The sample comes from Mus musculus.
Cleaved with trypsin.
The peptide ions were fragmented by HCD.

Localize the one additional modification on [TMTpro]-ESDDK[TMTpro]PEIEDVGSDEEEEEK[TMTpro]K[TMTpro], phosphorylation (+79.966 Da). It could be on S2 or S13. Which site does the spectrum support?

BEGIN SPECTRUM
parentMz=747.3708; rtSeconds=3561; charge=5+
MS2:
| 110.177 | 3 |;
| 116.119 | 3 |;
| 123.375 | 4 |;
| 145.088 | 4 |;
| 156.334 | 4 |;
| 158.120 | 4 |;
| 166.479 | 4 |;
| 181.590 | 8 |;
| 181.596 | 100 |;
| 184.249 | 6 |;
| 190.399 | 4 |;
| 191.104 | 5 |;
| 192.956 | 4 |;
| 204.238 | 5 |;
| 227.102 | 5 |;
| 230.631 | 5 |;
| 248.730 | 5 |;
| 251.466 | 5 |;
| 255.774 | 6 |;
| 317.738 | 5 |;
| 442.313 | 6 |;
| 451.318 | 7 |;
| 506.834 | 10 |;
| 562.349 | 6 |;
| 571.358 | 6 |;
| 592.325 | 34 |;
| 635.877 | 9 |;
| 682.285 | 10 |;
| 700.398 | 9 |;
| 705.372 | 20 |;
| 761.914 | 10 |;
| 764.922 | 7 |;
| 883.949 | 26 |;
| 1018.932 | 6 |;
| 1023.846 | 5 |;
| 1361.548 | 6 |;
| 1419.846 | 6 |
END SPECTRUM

S13 is the modified position, so the peptide reads [TMTpro]-ESDDK[TMTpro]PEIEDVGS[Phospho]DEEEEEK[TMTpro]K[TMTpro]. b(5) 2+ at 592.325, b(7) 2+ at 705.372 and b(10) 2+ at 883.949 can be matched with the modification on S13, but not with it on S2.

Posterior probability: 99%
Identified fragments: 227.10 PE internal, 442.31 y(2) 2+, 451.32 y(1), 506.83 y(3) 2+, 562.35 y(4)-H2O 2+, 571.36 y(4) 2+, 592.33 b(5) 2+, 635.88 y(5) 2+, 700.40 y(6) 2+, 705.37 b(7) 2+, 761.91 b(8) 2+, 764.92 y(7) 2+, 883.95 b(10) 2+